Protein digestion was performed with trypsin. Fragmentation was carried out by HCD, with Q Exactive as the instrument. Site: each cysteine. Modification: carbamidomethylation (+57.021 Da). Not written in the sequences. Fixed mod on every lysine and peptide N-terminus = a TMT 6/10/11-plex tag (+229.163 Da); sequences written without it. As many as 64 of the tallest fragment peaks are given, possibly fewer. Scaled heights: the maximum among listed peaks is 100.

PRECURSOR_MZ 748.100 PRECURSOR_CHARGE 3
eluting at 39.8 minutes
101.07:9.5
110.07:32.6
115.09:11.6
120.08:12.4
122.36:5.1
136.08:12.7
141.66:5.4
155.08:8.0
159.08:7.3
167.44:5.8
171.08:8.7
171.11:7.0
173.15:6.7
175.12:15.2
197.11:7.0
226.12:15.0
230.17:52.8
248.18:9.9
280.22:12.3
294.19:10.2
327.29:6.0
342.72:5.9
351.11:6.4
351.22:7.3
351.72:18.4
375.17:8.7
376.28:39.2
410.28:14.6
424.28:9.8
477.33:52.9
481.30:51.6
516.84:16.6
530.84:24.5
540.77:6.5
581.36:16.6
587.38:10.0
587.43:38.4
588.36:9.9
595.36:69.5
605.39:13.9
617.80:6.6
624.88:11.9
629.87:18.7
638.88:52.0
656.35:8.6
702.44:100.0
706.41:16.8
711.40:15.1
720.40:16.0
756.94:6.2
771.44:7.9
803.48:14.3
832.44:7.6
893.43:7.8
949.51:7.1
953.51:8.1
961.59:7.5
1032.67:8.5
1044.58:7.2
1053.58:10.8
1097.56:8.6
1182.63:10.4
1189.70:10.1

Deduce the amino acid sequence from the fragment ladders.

With m/z 748.100 and charge 3+, the precursor has a neutral mass of 2241.278 Da.

y series, C-terminal residue first, counted from water plus a proton (19.018):
y1 376.28: +357.26 = K(+229.16)
y2 477.33: +101.05 = T
y3 605.39: +128.06 = Q
y4 702.44: +97.05 = P
y5 803.48: +101.04 = T
y7 1053.58: +250.10 = a gap consistent with S + Y
y8 1182.63: +129.05 = E
Step from the final y ion to the whole peptide (MH+): 1059.66 = a gap, left open

Series: b; read from: N-terminus; start: a proton (1.007):
b1 587.43: +586.42 = K(+229.16) with the terminal +229.16
b 961.59: +374.16 = a gap, left open
b 1189.70: +228.11 = a gap consistent with D + L/I, or E + V, or M + P

b 961.59 plus y 1182.63 differs from the neutral mass plus two protons by 99.07 = V

So far the sequence reads K[374.16]VE[250.10]TPQTK, with masses in place of the unread parts.

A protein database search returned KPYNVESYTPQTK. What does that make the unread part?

The gap of 374.16 is PYN, calculated 374.159.
The gap of 250.10 is SY, calculated 250.095.
Calculated mass 2241.261 Da; observed 2241.278 Da.

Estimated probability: 0.99
Identified fragments: Q immonium at 101.07, Y immonium at 136.08, PQ internal at 226.12, tag ion at 230.17, y3-H2O^2 at 294.19, y4-H2O^2 at 342.72, y4^2 at 351.72, PYN internal at 375.17, y1 at 376.28, b3^2 at 424.28, y2 at 477.33, b4^2 at 481.30, b5^2 at 530.84, y3-H2O at 587.38, b1 at 587.43, y3-NH3 at 588.36, b6^2 at 595.36, y3 at 605.39, b7-H2O^2 at 629.87, b7^2 at 638.88, y4 at 702.44, b8-H2O^2 at 711.40, b8^2 at 720.40, y5 at 803.48, b4 at 961.59, y7 at 1053.58, y8 at 1182.63, b6 at 1189.70